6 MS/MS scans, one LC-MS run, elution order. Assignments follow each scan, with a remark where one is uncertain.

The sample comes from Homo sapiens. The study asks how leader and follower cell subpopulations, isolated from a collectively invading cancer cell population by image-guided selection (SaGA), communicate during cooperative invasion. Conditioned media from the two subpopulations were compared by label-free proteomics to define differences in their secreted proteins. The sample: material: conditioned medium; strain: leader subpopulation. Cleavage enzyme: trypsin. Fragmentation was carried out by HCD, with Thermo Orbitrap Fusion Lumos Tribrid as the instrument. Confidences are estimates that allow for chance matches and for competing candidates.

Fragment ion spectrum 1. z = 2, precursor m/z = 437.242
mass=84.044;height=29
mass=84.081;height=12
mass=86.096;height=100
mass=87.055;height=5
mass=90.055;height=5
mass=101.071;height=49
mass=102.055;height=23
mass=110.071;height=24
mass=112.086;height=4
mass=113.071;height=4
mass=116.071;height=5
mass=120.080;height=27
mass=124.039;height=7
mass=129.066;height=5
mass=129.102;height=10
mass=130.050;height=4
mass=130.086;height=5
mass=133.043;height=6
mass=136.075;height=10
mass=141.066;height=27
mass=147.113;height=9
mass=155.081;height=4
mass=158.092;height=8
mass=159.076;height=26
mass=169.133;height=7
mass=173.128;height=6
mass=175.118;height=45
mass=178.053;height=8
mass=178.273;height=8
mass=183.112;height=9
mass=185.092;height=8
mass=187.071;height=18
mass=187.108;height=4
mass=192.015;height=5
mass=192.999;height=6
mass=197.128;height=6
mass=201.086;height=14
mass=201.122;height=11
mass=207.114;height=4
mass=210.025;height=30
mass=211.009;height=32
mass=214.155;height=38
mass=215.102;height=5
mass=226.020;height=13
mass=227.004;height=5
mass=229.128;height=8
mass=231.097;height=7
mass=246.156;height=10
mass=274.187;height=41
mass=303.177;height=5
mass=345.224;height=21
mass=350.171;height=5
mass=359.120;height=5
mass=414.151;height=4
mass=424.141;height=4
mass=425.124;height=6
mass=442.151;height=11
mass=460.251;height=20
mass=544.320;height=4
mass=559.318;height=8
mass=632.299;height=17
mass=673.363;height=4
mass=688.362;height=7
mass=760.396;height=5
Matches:
* LSEQIQR [moderate, 70%]
Annotation:
mass=84.044;height=29 = Imm-E-H2O
mass=84.081;height=12 = ?
mass=86.096;height=100 = Imm-L/I
mass=87.055;height=5 = ?
mass=90.055;height=5 = ?
mass=101.071;height=49 = Imm-Q
mass=102.055;height=23 = Imm-E
mass=110.071;height=24 = ?
mass=112.086;height=4 = Imm-R-NH3
mass=113.071;height=4 = ?
mass=116.071;height=5 = ?
mass=120.080;height=27 = ?
mass=124.039;height=7 = ?
mass=129.066;height=5 = ?
mass=129.102;height=10 = ?
mass=130.050;height=4 = ?
mass=130.086;height=5 = ?
mass=133.043;height=6 = ?
mass=136.075;height=10 = ?
mass=141.066;height=27 = ?
mass=147.113;height=9 = ?
mass=155.081;height=4 = ?
mass=158.092;height=8 = y1-NH3
mass=159.076;height=26 = ?
mass=169.133;height=7 = ?
mass=173.128;height=6 = a2
mass=175.118;height=45 = y1
mass=178.053;height=8 = ?
mass=178.273;height=8 = ?
mass=183.112;height=9 = b2-H2O
mass=185.092;height=8 = ?
mass=187.071;height=18 = ?
mass=187.108;height=4 = ?
mass=192.015;height=5 = ?
mass=192.999;height=6 = ?
mass=197.128;height=6 = ?
mass=201.086;height=14 = ?
mass=201.122;height=11 = b2
mass=207.114;height=4 = ?
mass=210.025;height=30 = ?
mass=211.009;height=32 = ?
mass=214.155;height=38 = ?
mass=215.102;height=5 = ?
mass=226.020;height=13 = ?
mass=227.004;height=5 = ?
mass=229.128;height=8 = ?
mass=231.097;height=7 = ?
mass=246.156;height=10 = ?
mass=274.187;height=41 = ?
mass=303.177;height=5 = y2
mass=345.224;height=21 = ?
mass=350.171;height=5 = ?
mass=359.120;height=5 = ?
mass=414.151;height=4 = ?
mass=424.141;height=4 = ?
mass=425.124;height=6 = ?
mass=442.151;height=11 = ?
mass=460.251;height=20 = ?
mass=544.320;height=4 = y4
mass=559.318;height=8 = ?
mass=632.299;height=17 = ?
mass=673.363;height=4 = y5
mass=688.362;height=7 = ?
mass=760.396;height=5 = y6

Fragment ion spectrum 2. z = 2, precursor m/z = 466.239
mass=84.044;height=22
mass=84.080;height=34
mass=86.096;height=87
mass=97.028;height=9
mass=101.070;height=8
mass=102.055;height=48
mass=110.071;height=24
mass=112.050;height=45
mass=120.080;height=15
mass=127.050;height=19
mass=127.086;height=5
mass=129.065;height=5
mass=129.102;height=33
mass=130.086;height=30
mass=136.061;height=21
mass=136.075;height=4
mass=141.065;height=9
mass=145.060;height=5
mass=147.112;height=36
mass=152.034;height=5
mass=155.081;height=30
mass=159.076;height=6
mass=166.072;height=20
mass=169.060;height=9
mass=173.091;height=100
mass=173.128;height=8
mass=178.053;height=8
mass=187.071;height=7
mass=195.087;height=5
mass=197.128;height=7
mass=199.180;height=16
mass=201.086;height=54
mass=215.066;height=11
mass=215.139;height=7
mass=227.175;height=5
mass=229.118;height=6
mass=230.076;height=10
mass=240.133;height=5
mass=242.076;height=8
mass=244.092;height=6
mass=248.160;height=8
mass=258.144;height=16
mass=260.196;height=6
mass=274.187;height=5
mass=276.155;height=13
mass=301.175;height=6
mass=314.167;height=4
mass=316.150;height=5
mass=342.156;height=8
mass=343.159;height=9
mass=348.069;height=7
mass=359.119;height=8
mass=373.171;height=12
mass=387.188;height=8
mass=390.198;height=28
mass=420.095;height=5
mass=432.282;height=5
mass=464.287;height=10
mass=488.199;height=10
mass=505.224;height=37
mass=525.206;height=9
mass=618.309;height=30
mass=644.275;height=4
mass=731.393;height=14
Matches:
* AELLDNEK [very high, 99%]
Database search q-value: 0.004
Annotation:
mass=84.044;height=22 = Imm-E-H2O
mass=84.080;height=34 = Imm-K-NH3
mass=86.096;height=87 = Imm-L/I
mass=97.028;height=9 = ?
mass=101.070;height=8 = ?
mass=102.055;height=48 = Imm-E
mass=110.071;height=24 = ?
mass=112.050;height=45 = ?
mass=120.080;height=15 = ?
mass=127.050;height=19 = ?
mass=127.086;height=5 = ?
mass=129.065;height=5 = ?
mass=129.102;height=33 = y1-H2O
mass=130.086;height=30 = y1-NH3
mass=136.061;height=21 = ?
mass=136.075;height=4 = ?
mass=141.065;height=9 = ?
mass=145.060;height=5 = ?
mass=147.112;height=36 = y1
mass=152.034;height=5 = ?
mass=155.081;height=30 = ?
mass=159.076;height=6 = ?
mass=166.072;height=20 = ?
mass=169.060;height=9 = ?
mass=173.091;height=100 = a2
mass=173.128;height=8 = ?
mass=178.053;height=8 = ?
mass=187.071;height=7 = ?
mass=195.087;height=5 = ?
mass=197.128;height=7 = ?
mass=199.180;height=16 = int. LL-CO
mass=201.086;height=54 = b2
mass=215.066;height=11 = ?
mass=215.139;height=7 = ?
mass=227.175;height=5 = int. LL
mass=229.118;height=6 = int. LD
mass=230.076;height=10 = int. DN
mass=240.133;height=5 = ?
mass=242.076;height=8 = ?
mass=244.092;height=6 = int. NE
mass=248.160;height=8 = ?
mass=258.144;height=16 = y2-H2O
mass=260.196;height=6 = ?
mass=274.187;height=5 = ?
mass=276.155;height=13 = y2
mass=301.175;height=6 = ?
mass=314.167;height=4 = b3
mass=316.150;height=5 = ?
mass=342.156;height=8 = ?
mass=343.159;height=9 = int. LDN
mass=348.069;height=7 = ?
mass=359.119;height=8 = int. DNE
mass=373.171;height=12 = y3-NH3
mass=387.188;height=8 = ?
mass=390.198;height=28 = y3
mass=420.095;height=5 = ?
mass=432.282;height=5 = ?
mass=464.287;height=10 = ?
mass=488.199;height=10 = y4-NH3
mass=505.224;height=37 = y4
mass=525.206;height=9 = ?
mass=618.309;height=30 = y5
mass=644.275;height=4 = ?
mass=731.393;height=14 = y6

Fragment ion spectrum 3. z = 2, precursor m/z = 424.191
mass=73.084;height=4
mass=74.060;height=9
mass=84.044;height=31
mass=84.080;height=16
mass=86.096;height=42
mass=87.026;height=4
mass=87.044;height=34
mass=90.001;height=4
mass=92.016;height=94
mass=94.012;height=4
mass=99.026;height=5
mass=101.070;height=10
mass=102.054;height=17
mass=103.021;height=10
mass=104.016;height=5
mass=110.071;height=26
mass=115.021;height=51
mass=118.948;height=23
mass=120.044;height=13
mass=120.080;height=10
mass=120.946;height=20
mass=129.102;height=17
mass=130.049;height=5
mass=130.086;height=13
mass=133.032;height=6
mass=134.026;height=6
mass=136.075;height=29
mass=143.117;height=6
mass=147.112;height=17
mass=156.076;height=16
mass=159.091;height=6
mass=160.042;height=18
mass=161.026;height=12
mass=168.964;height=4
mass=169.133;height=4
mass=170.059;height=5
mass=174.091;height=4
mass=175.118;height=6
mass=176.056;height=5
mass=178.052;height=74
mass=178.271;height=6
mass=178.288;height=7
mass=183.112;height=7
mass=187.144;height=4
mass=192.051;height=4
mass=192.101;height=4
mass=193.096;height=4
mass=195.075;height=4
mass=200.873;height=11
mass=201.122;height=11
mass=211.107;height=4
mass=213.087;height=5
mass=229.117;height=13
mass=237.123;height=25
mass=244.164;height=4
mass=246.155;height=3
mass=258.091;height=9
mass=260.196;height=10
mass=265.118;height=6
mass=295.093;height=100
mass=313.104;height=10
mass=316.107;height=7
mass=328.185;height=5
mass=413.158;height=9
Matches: no confident match

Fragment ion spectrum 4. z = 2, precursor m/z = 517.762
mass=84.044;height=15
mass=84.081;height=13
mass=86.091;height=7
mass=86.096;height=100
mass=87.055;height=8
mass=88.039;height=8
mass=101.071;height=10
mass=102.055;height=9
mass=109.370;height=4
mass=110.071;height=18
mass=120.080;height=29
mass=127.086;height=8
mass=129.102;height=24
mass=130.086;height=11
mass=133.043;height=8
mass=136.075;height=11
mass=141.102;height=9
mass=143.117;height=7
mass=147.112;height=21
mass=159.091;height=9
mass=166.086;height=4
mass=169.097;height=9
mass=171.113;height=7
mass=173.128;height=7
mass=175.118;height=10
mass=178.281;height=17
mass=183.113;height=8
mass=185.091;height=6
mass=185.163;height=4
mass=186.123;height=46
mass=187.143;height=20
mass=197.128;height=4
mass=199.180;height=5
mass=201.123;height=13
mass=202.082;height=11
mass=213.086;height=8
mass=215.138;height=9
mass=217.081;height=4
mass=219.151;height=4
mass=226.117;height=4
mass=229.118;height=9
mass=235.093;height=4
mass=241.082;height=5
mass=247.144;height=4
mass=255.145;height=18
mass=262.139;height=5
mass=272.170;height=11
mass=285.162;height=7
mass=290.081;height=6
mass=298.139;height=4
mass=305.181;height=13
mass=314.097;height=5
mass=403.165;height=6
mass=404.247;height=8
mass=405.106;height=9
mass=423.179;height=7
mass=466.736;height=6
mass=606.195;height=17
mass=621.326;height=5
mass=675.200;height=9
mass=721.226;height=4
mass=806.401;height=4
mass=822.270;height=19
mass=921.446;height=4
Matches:
* LDC(+57.02)EIVSAK [moderate, 70%]
Annotation:
mass=84.044;height=15 = Imm-E-H2O
mass=84.081;height=13 = Imm-K-NH3
mass=86.091;height=7 = ?
mass=86.096;height=100 = Imm-L/I
mass=87.055;height=8 = ?
mass=88.039;height=8 = Imm-D
mass=101.071;height=10 = ?
mass=102.055;height=9 = Imm-E
mass=109.370;height=4 = ?
mass=110.071;height=18 = ?
mass=120.080;height=29 = ?
mass=127.086;height=8 = ?
mass=129.102;height=24 = y1-H2O
mass=130.086;height=11 = y1-NH3
mass=133.043;height=8 = Imm-C(cam)
mass=136.075;height=11 = ?
mass=141.102;height=9 = ?
mass=143.117;height=7 = ?
mass=147.112;height=21 = y1
mass=159.091;height=9 = ?
mass=166.086;height=4 = ?
mass=169.097;height=9 = ?
mass=171.113;height=7 = ?
mass=173.128;height=7 = ?
mass=175.118;height=10 = ?
mass=178.281;height=17 = ?
mass=183.113;height=8 = ?
mass=185.091;height=6 = ?
mass=185.163;height=4 = ?
mass=186.123;height=46 = ?
mass=187.143;height=20 = ?
mass=197.128;height=4 = ?
mass=199.180;height=5 = ?
mass=201.123;height=13 = a2
mass=202.082;height=11 = ?
mass=213.086;height=8 = ?
mass=215.138;height=9 = ?
mass=217.081;height=4 = ?
mass=219.151;height=4 = ?
mass=226.117;height=4 = ?
mass=229.118;height=9 = b2
mass=235.093;height=4 = ?
mass=241.082;height=5 = ?
mass=247.144;height=4 = ?
mass=255.145;height=18 = ?
mass=262.139;height=5 = ?
mass=272.170;height=11 = ?
mass=285.162;height=7 = ?
mass=290.081;height=6 = ?
mass=298.139;height=4 = ?
mass=305.181;height=13 = y3
mass=314.097;height=5 = ?
mass=403.165;height=6 = int. C(+57.02)EI
mass=404.247;height=8 = y4
mass=405.106;height=9 = int. DC(+57.02)E
mass=423.179;height=7 = ?
mass=466.736;height=6 = ?
mass=606.195;height=17 = ?
mass=621.326;height=5 = ?
mass=675.200;height=9 = ?
mass=721.226;height=4 = ?
mass=806.401;height=4 = y7
mass=822.270;height=19 = ?
mass=921.446;height=4 = y8

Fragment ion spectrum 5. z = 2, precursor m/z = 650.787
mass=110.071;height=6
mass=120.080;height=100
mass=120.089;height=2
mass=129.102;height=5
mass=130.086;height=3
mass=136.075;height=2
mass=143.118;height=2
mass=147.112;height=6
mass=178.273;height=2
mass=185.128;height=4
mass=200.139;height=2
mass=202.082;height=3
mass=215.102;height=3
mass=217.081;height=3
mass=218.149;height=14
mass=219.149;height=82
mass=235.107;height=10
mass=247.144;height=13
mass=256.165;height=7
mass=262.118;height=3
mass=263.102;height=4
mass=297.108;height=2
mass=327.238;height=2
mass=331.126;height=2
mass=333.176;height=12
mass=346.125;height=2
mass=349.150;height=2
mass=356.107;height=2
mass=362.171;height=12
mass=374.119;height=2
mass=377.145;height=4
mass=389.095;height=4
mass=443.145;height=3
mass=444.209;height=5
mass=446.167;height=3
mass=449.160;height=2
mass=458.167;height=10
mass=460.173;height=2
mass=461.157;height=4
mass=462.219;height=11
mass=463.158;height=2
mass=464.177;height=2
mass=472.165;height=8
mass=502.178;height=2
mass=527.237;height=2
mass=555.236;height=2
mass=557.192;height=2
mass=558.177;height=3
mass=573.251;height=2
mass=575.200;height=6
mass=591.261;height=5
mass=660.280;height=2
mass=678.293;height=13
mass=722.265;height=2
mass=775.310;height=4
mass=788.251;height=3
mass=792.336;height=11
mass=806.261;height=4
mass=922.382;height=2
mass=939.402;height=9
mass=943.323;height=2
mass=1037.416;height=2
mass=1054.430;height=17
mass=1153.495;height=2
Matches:
* FVDFNSEEDAK [very high, 99%]
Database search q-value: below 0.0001
Annotation:
mass=110.071;height=6 = ?
mass=120.080;height=100 = Imm-F
mass=120.089;height=2 = ?
mass=129.102;height=5 = y1-H2O
mass=130.086;height=3 = y1-NH3
mass=136.075;height=2 = ?
mass=143.118;height=2 = ?
mass=147.112;height=6 = y1
mass=178.273;height=2 = ?
mass=185.128;height=4 = ?
mass=200.139;height=2 = y2-H2O
mass=202.082;height=3 = int. NS
mass=215.102;height=3 = int. VD
mass=217.081;height=3 = int. SE
mass=218.149;height=14 = y2
mass=219.149;height=82 = a2
mass=235.107;height=10 = int. DF-CO
mass=247.144;height=13 = b2
mass=256.165;height=7 = ?
mass=262.118;height=3 = int. FN
mass=263.102;height=4 = int. DF
mass=297.108;height=2 = ?
mass=327.238;height=2 = ?
mass=331.126;height=2 = int. NSE
mass=333.176;height=12 = y3
mass=346.125;height=2 = int. SEE
mass=349.150;height=2 = int. FNS
mass=356.107;height=2 = int. EED-H2O
mass=362.171;height=12 = b3
mass=374.119;height=2 = int. EED
mass=377.145;height=4 = int. DFN
mass=389.095;height=4 = ?
mass=443.145;height=3 = ?
mass=444.209;height=5 = y4-H2O
mass=446.167;height=3 = ?
mass=449.160;height=2 = ?
mass=458.167;height=10 = ?
mass=460.173;height=2 = ?
mass=461.157;height=4 = ?
mass=462.219;height=11 = y4
mass=463.158;height=2 = ?
mass=464.177;height=2 = int. DFNS
mass=472.165;height=8 = ?
mass=502.178;height=2 = ?
mass=527.237;height=2 = ?
mass=555.236;height=2 = ?
mass=557.192;height=2 = ?
mass=558.177;height=3 = ?
mass=573.251;height=2 = y5-H2O
mass=575.200;height=6 = ?
mass=591.261;height=5 = y5
mass=660.280;height=2 = y6-H2O
mass=678.293;height=13 = y6
mass=722.265;height=2 = ?
mass=775.310;height=4 = y7-NH3
mass=788.251;height=3 = ?
mass=792.336;height=11 = y7
mass=806.261;height=4 = ?
mass=922.382;height=2 = y8-NH3
mass=939.402;height=9 = y8
mass=943.323;height=2 = ?
mass=1037.416;height=2 = ?
mass=1054.430;height=17 = y9
mass=1153.495;height=2 = y10

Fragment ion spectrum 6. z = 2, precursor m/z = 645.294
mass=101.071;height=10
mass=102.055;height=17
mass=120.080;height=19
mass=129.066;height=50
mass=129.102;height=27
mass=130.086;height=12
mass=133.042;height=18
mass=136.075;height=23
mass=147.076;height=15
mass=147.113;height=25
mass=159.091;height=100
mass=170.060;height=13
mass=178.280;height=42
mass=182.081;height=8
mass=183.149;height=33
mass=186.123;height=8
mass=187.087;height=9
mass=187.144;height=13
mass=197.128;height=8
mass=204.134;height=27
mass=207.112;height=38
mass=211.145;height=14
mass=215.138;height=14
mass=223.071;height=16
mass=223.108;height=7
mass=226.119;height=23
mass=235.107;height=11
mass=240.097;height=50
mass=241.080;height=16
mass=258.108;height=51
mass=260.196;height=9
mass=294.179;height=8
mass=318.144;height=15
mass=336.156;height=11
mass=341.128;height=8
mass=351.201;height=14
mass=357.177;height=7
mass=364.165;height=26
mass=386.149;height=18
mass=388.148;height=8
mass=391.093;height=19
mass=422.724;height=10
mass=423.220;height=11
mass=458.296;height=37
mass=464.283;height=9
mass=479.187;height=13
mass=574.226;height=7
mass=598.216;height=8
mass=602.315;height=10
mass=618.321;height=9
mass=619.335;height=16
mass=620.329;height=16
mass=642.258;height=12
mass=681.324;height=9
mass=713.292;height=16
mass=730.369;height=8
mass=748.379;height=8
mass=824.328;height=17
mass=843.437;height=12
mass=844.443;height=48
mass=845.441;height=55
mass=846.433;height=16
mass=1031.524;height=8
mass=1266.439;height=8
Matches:
* SFTIQAYDC(+57.02)GK [very high, 99%]
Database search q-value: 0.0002
Annotation:
mass=101.071;height=10 = Imm-Q
mass=102.055;height=17 = ?
mass=120.080;height=19 = Imm-F
mass=129.066;height=50 = ?
mass=129.102;height=27 = y1-H2O
mass=130.086;height=12 = y1-NH3
mass=133.042;height=18 = Imm-C(cam)
mass=136.075;height=23 = Imm-Y
mass=147.076;height=15 = ?
mass=147.113;height=25 = y1
mass=159.091;height=100 = ?
mass=170.060;height=13 = ?
mass=178.280;height=42 = ?
mass=182.081;height=8 = ?
mass=183.149;height=33 = ?
mass=186.123;height=8 = y2-H2O
mass=187.087;height=9 = ?
mass=187.144;height=13 = ?
mass=197.128;height=8 = ?
mass=204.134;height=27 = y2
mass=207.112;height=38 = a2
mass=211.145;height=14 = ?
mass=215.138;height=14 = ?
mass=223.071;height=16 = ?
mass=223.108;height=7 = ?
mass=226.119;height=23 = ?
mass=235.107;height=11 = b2
mass=240.097;height=50 = ?
mass=241.080;height=16 = ?
mass=258.108;height=51 = ?
mass=260.196;height=9 = ?
mass=294.179;height=8 = ?
mass=318.144;height=15 = b3-H2O
mass=336.156;height=11 = b3
mass=341.128;height=8 = ?
mass=351.201;height=14 = ?
mass=357.177;height=7 = ?
mass=364.165;height=26 = y3
mass=386.149;height=18 = ?
mass=388.148;height=8 = ?
mass=391.093;height=19 = ?
mass=422.724;height=10 = ?
mass=423.220;height=11 = ?
mass=458.296;height=37 = ?
mass=464.283;height=9 = ?
mass=479.187;height=13 = y4
mass=574.226;height=7 = ?
mass=598.216;height=8 = ?
mass=602.315;height=10 = ?
mass=618.321;height=9 = ?
mass=619.335;height=16 = ?
mass=620.329;height=16 = ?
mass=642.258;height=12 = y5
mass=681.324;height=9 = ?
mass=713.292;height=16 = y6
mass=730.369;height=8 = ?
mass=748.379;height=8 = ?
mass=824.328;height=17 = y7-NH3
mass=843.437;height=12 = ?
mass=844.443;height=48 = ?
mass=845.441;height=55 = ?
mass=846.433;height=16 = ?
mass=1031.524;height=8 = ?
mass=1266.439;height=8 = ?